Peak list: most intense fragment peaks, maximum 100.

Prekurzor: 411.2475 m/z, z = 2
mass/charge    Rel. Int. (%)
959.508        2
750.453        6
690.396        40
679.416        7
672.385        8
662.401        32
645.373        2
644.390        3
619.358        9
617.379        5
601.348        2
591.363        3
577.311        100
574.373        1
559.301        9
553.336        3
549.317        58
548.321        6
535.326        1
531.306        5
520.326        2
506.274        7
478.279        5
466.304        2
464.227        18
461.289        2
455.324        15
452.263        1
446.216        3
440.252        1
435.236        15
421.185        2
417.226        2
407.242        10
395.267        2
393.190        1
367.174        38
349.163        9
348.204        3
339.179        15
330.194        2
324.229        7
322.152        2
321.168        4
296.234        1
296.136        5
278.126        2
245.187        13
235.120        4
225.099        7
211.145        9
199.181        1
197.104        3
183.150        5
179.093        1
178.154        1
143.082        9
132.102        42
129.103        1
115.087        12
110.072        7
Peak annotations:
y1 +L: 132.102
y2 +L: 245.187
y4 +PL: 455.324
y6 +SH: 679.416
y7 +A: 750.453
b2 +AA: 143.082
b4 +SH: 367.174
b5 +P: 464.227
b6 +L: 577.311
b7 +L: 690.396
b4-H2O: 349.163
b5-H2O: 446.216
b6-H2O: 559.301
b7-H2O: 672.385
a2: 115.087
a4: 339.179
a6: 549.317
a7: 662.401
PL-CO internal: 183.150
SH-CO internal: 197.104
PL internal: 211.145
SH internal: 225.099
HP internal: 235.120
ASH-H2O internal: 278.126
ASH internal: 296.136
SHP internal: 322.152
PLL internal: 324.229
HPL internal: 348.204
ASHP internal: 393.190
SHPL internal: 435.236
HPLL internal: 461.289
imm(H): 110.072
Suggested sequence: AASHPLLL
Conf.: high
Modified residues: none
Calculated monoisotopic mass: 820.4807 Da
Matched intensity: 85%
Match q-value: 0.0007
Taxon: Homo sapiens
Precursor neutral mass: 820.480 Da

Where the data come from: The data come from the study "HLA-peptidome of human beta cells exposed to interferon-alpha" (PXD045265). The sample was taken from Homo sapiens. Experimental condition: strain: ECN90 beta-cell line; material: pancreatic beta cells; treatment: interferon-alpha; fraction: even HPLC fractions pool. Note that the peptides were measured with no protease digestion. Recorded on Q Exactive HF.